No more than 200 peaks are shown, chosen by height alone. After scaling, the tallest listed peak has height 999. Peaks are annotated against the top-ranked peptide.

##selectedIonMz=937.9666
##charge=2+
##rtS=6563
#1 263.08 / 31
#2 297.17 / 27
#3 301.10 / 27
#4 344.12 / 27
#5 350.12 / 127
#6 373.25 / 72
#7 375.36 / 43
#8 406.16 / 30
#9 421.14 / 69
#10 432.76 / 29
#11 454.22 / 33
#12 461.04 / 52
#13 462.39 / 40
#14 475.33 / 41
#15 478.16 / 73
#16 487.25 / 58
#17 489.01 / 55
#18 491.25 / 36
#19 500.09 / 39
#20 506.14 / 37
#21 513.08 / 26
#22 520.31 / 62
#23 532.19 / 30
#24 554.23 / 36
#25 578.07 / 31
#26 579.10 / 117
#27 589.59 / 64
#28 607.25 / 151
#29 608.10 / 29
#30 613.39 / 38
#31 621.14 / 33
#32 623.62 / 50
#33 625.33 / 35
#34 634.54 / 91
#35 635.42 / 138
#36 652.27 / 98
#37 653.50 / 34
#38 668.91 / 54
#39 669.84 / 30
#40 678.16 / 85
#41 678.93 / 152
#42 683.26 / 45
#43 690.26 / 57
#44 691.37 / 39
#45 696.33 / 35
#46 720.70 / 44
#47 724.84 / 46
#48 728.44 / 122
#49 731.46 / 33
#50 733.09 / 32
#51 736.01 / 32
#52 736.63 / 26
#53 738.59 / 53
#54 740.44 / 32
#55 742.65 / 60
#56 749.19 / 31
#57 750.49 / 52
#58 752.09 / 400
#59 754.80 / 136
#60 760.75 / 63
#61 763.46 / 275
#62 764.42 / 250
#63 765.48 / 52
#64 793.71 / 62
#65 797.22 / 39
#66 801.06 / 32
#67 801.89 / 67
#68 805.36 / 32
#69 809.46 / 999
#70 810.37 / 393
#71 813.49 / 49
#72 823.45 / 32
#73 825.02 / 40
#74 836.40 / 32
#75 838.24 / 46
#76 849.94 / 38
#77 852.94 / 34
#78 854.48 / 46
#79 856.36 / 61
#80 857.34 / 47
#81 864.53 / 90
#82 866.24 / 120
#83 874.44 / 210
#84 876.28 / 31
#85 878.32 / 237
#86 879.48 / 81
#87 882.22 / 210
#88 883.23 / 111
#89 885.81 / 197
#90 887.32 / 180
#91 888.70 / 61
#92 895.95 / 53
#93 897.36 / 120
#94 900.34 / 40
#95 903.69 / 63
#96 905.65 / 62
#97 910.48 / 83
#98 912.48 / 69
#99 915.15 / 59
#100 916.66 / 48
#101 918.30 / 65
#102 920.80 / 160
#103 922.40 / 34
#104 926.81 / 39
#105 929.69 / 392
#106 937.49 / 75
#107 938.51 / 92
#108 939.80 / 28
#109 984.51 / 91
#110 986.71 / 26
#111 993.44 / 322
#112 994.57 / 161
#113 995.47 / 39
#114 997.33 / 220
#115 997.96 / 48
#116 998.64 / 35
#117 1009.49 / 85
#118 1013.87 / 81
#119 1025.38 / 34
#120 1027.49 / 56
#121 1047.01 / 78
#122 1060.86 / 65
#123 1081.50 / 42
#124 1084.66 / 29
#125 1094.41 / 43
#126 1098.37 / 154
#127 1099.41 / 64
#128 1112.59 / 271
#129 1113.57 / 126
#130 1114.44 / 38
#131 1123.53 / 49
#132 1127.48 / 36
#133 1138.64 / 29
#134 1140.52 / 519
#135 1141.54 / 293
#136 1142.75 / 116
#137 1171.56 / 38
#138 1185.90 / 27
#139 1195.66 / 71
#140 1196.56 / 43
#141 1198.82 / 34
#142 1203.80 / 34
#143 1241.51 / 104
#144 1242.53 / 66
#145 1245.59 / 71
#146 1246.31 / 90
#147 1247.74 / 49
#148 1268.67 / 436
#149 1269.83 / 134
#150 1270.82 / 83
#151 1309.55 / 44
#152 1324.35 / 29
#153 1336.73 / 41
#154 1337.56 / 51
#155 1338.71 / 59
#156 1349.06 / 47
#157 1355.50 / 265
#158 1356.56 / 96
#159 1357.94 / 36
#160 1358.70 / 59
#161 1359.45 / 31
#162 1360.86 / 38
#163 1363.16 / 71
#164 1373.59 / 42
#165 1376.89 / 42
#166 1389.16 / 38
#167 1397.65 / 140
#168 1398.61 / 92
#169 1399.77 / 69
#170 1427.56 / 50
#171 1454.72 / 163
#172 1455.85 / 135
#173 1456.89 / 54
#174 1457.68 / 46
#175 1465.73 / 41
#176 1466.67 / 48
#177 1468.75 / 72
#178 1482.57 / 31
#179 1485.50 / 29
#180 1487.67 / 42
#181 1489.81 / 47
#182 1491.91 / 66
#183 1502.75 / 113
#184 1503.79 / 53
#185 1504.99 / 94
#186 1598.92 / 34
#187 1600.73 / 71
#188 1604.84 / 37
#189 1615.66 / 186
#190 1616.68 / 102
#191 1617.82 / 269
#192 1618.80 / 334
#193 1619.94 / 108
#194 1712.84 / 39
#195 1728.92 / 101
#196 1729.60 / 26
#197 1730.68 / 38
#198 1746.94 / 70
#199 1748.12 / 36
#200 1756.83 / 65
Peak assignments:
| m/z | ion |
|---|---|
| 809.46 | y13++ |
| 1140.52 | y9 |
| 1268.67 | y10 |
| 752.09 | b12++ |
| 1618.80 | y13 M+1 |
| 993.44 | y8 |
| 1141.54 | y9 M+1 |
| 763.46 | y6 |
| 1112.59 | b9 |
| 1617.82 | y13 |
| 1355.50 | b11 |
| 878.32 | y7 |
| 997.33 | b8 |
| 882.22 | b7 |
| 1615.66 | b13 |
| 1454.72 | y12 |
| 994.57 | y8 M+1 |
| 607.25 | b5 |
| 1397.65 | y11 |
| 1455.85 | y12 M+1 |
| 1269.83 | y10 M+1 |
| 1113.57 | b9 M+1 |
| 866.24 | y14++ |
| 579.10 | a5 |
| 1502.75 | b12 |
| 883.23 | b7 M+1 |
| 1241.51 | b10 |
| 1616.68 | b13 M+1 |
| 1728.92 | b14 |
| 1356.56 | b11 M+1 |
| 1398.61 | y11 M+1 |
| 634.54 | y5 |
| 864.53 | b7-H2O |
| 879.48 | y7 M+1 |
| 478.16 | b4 |
| 373.25 | y3 |
| 421.14 | b3 |
| 1242.53 | b10 M+1 |
| 520.31 | y4 |
| 1503.79 | b12 M+1 |
| 1337.56 | b11-H2O |
| 1094.41 | b9-H2O |
| 1712.84 | y14-H2O |
| 608.10 | b5 M+1 |
Proposed peptide: (+57.02)-SIYGEKFDDENFILK, 85%; or something unlisted, 15%
PTMs: carbamidomethylation on the N-terminus
Molecular formula: C86H127N19O28
Calculated monoisotopic mass: 1873.9098 Da
Precursor error: +4.7 ppm
Share of listed intensity explained: 46%
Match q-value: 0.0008

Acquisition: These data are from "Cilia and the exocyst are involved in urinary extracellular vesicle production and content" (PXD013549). The origin of the sample is Canis lupus familiaris. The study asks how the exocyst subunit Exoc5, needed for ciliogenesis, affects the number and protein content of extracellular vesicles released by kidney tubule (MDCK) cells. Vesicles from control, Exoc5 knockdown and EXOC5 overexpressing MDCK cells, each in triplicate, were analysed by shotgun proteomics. Experimental condition: strain: MDCK; material: extracellular vesicles from conditioned medium; medium: MEM with 5% exosome-depleted FBS; extract: ultracentrifugation pellet, tryptic digest. Proteins were cut into peptides with trypsin. These spectra were measured on LTQ Orbitrap Elite. Fragment tolerance: 0.5 m/z.